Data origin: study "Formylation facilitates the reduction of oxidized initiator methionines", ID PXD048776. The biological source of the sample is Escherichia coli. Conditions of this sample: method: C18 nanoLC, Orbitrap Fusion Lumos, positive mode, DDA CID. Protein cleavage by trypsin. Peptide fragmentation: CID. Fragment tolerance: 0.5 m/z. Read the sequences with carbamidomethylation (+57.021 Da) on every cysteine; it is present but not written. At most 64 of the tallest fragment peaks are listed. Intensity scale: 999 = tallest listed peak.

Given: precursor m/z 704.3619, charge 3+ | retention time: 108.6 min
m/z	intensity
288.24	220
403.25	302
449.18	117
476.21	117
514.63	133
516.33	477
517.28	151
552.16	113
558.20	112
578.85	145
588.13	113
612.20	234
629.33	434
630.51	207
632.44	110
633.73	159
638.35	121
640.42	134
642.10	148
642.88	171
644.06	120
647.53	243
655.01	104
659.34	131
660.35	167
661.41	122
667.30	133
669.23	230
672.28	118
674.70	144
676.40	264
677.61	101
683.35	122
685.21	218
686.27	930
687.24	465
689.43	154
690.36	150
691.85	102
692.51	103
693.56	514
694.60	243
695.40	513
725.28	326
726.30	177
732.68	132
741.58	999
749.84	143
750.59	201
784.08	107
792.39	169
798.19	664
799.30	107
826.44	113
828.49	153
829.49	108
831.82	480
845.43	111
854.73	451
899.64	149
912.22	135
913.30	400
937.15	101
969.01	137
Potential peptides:
1. DGLYYLTEQQ(deam)AQAILDLR (confidence 50%)
2. DGLYYLTEQ(deam)QAQAILDLR (confidence 40%)
Localization is not certain.
From protein: DNA gyrase subunit A (gyrA, P0AES4); Taxon: Escherichia coli; Observed mass: 2110.064 Da
Ions assigned, taking the likeliest candidate: b13(2+) or y13-H2O(2+) 741.58; b14(2+) 798.19; y12(2+) 693.56; y14(2+) 831.82; y4 516.33; b15(2+) 854.73; y5 629.33; y15(2+) 913.30; b6 725.28; y3 403.25; b5 612.20; y2 288.24; y5 M+1 630.51; y13(2+) 750.59; b6 M+1 726.30; y7 828.49; y4 M+1 517.28; y8 899.64; y10(2+) 578.85; b17(2+) 969.01; y6-NH3 683.35; b4 449.18; b7 826.44